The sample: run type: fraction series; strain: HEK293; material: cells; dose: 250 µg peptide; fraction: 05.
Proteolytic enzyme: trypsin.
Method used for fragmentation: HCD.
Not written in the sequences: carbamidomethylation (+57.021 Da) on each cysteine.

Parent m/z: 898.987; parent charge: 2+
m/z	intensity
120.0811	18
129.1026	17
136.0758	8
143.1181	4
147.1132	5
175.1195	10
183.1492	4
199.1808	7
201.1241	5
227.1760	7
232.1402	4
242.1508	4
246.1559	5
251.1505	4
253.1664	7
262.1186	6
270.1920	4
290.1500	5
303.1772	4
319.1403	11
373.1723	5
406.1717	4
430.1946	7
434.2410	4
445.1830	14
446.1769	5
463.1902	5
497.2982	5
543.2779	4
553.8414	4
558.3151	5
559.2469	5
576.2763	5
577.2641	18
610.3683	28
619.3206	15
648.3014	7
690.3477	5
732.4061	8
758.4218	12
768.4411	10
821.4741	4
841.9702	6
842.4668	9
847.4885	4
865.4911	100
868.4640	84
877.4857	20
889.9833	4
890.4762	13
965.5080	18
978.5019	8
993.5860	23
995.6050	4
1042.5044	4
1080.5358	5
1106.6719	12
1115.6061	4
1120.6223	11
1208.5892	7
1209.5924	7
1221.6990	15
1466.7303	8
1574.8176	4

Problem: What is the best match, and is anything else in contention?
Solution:
* (+43.01)-AFGSGIDIKPGTPPIAGR: 99%

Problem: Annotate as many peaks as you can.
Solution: 175.1195: y1; 232.1402: y2; 303.1772: y3; 610.3683: y6; 768.4411: y8; 865.4911: y9; 993.5860: y10; 497.2982: y10^2+; 1106.6719: y11; 553.8414: y11^2+; 1221.6990: y12; 841.9702: y17^2+; 262.1186: b2; 319.1403: b3; 406.1717: b4; 463.1902: b5; 576.2763: b6; 847.4885: y9-H2O; 445.1830: b5-H2O; 889.9833: precursor-H2O^2+; 890.4762: precursor-NH3^2+; 242.1508: IAG internal; 373.1723: SGID internal; 120.0811: imm(F); 842.4668: y17^2+ 13C